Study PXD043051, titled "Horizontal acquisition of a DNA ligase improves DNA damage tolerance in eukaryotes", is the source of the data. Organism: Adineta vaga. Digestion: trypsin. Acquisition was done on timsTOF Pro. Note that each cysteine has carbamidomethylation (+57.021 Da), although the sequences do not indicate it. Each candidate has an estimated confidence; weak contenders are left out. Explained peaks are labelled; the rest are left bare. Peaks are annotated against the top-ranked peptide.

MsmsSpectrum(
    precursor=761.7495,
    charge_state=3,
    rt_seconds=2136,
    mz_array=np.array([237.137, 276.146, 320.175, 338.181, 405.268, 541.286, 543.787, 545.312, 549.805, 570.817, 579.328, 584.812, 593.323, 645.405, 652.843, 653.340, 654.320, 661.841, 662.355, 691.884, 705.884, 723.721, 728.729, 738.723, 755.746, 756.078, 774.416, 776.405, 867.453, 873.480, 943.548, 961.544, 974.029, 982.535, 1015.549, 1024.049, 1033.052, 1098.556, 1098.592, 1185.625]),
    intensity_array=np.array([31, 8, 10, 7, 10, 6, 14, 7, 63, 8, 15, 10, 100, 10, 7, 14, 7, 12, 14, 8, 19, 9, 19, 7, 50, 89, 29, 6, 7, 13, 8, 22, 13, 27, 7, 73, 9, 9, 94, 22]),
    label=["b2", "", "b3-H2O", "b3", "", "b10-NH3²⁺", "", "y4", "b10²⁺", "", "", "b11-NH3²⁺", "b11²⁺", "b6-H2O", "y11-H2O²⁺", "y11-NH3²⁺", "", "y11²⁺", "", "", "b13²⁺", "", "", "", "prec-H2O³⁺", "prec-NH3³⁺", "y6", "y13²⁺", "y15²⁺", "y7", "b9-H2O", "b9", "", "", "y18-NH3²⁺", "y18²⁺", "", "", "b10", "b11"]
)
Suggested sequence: VHTIVIS(-h2o)TQHSPQVTQEQLR (prob. 0.35); else VHT(-h2o)IVISTQHSPQVTQEQLR (prob. 0.35); else VHTIVIST(-h2o)QHSPQVTQEQLR (prob. 0.10); else VHTIVISTQHS(-h2o)PQVTQEQLR (prob. 0.05)
The doubt is over which residue is modified.
Measured neutral mass: 2282.227 Da